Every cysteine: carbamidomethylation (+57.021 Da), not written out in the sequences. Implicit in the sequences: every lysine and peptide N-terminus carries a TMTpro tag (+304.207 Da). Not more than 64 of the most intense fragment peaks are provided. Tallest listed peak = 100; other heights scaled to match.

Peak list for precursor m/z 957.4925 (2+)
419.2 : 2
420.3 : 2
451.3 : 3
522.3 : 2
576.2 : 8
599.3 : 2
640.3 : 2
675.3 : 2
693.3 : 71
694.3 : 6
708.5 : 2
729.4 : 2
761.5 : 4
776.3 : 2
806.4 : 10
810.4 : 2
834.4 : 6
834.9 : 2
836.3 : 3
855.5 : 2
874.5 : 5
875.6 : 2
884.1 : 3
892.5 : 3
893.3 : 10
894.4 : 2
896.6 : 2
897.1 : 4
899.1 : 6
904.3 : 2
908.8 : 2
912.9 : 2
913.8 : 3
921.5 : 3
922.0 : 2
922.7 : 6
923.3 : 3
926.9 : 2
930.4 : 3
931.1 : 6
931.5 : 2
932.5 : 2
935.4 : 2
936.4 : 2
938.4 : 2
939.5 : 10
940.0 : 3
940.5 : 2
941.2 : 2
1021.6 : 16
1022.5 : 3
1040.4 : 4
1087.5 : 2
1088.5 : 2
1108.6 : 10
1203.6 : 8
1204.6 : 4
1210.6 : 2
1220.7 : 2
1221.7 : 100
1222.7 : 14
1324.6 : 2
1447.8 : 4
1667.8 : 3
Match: EGVGNLFSLPEGYEV, 0.99
PTMs: only the fixed ones; Formula: C81[13C]7H133N17[15N]2O28; Monoisotopic mass: 1912.9743 Da; Precursor mass error: -2.0 ppm; Explained intensity: 67%; Backbone bonds with an ion: 7 of 14; Source protein: Phosphoserine aminotransferase (serC, A0A291QAX7); Residues: 58-72; Protein's organism: Streptomyces formicae; Observed mass: 1912.970 Da; Cleavage: one end was not made by the enzyme; Residues whose order the peaks leave open: E1-N5, P10-E11, G12-Y13, E14-V15
Peak labels: 693.3 (y6), 806.4 (y7), 893.3 (y8), 1040.4 (y9), 761.5 (b5), 874.5 (b6), 1021.6 (b7), 1108.6 (b8), 1221.7 (b9), 1447.8 (b11), 1667.8 (b13), 1203.6 (b9-H2O), 694.3 (y6 iso1), 875.6 (b6 iso1), 894.4 (y8 iso1), 1222.7 (b9 iso1)

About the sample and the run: The biological material was derived from Streptomyces formicae. Peptides were produced with trypsin as the protease. MS/MS on Orbitrap Eclipse, fragmentation by CID. The fragment scans are low resolution (about ±0.5 m/z).